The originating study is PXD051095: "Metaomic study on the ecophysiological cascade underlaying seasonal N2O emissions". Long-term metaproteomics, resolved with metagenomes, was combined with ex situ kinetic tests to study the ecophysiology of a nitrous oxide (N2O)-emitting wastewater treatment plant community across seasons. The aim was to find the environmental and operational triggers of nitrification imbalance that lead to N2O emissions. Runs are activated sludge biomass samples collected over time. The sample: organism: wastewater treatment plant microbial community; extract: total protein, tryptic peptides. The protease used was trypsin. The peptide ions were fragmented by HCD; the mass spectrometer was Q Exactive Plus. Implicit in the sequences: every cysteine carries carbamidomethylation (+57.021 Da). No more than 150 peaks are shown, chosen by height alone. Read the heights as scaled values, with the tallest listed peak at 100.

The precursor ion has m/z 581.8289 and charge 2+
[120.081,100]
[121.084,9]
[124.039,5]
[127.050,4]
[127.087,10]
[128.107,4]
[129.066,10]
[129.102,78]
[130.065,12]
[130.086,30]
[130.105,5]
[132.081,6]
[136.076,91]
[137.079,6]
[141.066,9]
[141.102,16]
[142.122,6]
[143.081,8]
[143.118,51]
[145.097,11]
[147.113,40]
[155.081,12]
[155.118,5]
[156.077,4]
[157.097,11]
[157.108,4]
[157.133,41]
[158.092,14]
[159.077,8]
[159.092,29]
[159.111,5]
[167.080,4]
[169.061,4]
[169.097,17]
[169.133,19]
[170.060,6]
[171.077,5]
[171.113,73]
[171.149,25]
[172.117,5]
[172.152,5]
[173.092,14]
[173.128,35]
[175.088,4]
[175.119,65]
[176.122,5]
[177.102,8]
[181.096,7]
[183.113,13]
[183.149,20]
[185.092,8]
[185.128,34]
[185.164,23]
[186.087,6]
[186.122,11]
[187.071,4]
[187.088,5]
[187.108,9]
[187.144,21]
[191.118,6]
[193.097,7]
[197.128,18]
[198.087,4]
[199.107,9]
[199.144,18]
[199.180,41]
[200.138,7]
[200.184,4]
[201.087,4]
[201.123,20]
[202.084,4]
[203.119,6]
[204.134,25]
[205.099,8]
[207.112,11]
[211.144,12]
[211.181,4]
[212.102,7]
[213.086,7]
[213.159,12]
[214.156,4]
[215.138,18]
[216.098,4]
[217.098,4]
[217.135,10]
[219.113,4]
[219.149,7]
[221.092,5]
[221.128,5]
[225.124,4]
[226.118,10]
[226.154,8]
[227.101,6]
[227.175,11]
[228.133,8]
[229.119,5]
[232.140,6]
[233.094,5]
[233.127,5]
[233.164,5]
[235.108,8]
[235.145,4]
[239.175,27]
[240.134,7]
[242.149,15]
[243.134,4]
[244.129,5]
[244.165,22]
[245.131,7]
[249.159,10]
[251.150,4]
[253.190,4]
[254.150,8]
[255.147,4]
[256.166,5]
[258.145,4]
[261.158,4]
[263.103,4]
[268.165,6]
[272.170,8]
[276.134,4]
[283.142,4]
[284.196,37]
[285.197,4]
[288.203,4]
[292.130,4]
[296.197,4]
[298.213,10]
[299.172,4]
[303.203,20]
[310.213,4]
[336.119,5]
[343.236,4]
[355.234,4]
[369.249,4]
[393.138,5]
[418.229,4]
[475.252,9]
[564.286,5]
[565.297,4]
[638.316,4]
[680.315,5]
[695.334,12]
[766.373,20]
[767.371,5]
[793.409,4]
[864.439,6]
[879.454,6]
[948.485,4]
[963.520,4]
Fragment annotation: [(147.11, "y1 +K"), (204.13, "y2 +G"), (303.20, "y3 +V"), (418.23, "y4 +D"), (475.25, "y5 +G"), (638.32, "y6 +Y"), (695.33, "y7 +G"), (766.37, "y8 +A"), (879.45, "y9 +I"), (171.11, "b2 +VA"), (284.20, "b3 +L"), (129.10, "y1-H2O"), (130.09, "y1-NH3"), (186.12, "y2-H2O"), (187.11, "y2-NH3"), (143.12, "a2"), (242.15, "internal IAG"), (292.13, "internal AGY"), (298.21, "internal ALI"), (336.12, "internal YGD"), (355.23, "internal LIAG"), (369.25, "internal ALIA"), (393.14, "internal GYGD"), (136.08, "imm. Y"), (130.11, "y1-H2O+i"), (137.08, "imm. Y+i"), (172.12, "b2+i"), (285.20, "b3+i"), (767.37, "y8+i")]
Proposed sequence: VALIAGYGDVGK
Est. probability: 99%
Runners-up: -
Mods: none; Theoretical neutral mass: 1161.6394 Da; Precursor error: +3.3 ppm; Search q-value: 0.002; Source protein: Adenosylhomocysteinase (ahcY, A0A080LTW4)